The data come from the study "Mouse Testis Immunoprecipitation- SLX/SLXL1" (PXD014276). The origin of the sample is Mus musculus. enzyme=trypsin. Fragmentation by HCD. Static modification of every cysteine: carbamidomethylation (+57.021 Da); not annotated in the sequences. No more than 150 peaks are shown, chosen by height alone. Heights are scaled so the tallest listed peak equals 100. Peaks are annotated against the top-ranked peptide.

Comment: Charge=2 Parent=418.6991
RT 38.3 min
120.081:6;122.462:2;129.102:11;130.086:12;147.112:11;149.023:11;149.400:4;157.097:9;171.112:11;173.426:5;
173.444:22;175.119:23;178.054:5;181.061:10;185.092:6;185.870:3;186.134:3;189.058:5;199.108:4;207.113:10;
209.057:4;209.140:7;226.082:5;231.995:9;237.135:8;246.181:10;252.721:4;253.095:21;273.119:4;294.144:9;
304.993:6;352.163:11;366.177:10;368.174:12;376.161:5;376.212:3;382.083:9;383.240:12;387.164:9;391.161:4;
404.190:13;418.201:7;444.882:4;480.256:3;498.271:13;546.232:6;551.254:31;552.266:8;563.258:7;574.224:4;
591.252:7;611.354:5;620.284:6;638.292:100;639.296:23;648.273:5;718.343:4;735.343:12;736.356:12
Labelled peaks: 175.12 -> y1 +R; 404.19 -> y3 +ND; 551.25 -> y4 +F; 638.29 -> y5 +S; 735.34 -> y6 +P; 368.17 -> y6²⁺; 199.11 -> b2 +TP; 273.12 -> y2-NH3; 387.16 -> y3-NH3; 620.28 -> y5-H2O; 171.11 -> a2; 157.10 -> internal-PS-CO; 185.09 -> internal-PS; 120.08 -> immonium F; 639.30 -> y5 13C
Proposed peptide: TPSFNDR (prob. 99%)
Calculated monoisotopic mass: 835.3824 Da
Matched intensity: 44%
Bond coverage: 5 of 6
Protein's organism: Mus musculus
Neutral mass: 835.384 Da
Residues whose order the peaks leave open: N5-D6